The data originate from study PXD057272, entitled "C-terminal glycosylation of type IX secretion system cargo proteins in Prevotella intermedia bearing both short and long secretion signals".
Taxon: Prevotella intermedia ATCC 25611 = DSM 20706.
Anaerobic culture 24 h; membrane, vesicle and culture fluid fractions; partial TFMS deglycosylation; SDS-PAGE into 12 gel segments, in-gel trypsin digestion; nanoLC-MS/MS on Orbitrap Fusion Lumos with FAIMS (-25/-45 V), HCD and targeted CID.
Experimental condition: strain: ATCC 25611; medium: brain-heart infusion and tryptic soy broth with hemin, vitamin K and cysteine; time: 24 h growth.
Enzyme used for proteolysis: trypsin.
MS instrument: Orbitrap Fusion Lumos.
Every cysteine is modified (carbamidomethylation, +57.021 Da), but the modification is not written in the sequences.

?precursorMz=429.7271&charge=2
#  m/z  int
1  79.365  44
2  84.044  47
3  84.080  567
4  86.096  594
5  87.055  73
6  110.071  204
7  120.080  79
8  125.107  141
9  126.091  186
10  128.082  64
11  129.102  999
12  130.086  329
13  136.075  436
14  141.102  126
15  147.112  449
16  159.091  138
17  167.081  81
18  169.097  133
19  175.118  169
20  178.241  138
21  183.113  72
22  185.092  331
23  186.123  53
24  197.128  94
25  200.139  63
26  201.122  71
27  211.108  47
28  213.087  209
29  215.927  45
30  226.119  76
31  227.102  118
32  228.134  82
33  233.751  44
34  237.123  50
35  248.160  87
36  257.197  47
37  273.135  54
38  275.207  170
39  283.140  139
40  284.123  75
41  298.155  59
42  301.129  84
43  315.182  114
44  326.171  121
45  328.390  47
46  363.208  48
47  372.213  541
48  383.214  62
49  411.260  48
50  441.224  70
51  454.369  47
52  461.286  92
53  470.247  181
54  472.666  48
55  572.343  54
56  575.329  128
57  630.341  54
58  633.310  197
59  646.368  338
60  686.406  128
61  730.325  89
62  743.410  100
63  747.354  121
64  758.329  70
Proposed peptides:
1. DPANWKK	high, 99%
Modifications: none; Formula: C39H59N11O11; Share of listed intensity explained: 47%; Bond coverage: 6 of 6; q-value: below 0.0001; Protein's organism: Prevotella intermedia; Measured neutral mass: 857.440 Da; Order not fixed by the main ion series: none
Ions assigned: 129.102 y1-H2O+, 84.080 imm(K-NH3), 372.213 y6++, 147.112 y1+, 646.368 y5+, 185.092 a2+, 130.086 y1-NH3+, 213.087 b2+, 275.207 y2+, 283.140 internal-PAN, 159.091 imm(W), 575.329 y4+, 461.286 y3+, 284.123 b3+, 87.055 imm(N), 257.197 y2-H2O+
Likely also present: LNYSAHR (2+), giving 175.118 y1+, 228.134 b2+, 383.214 y3+, 470.247 y4+, 633.310 y5+, 747.354 y6+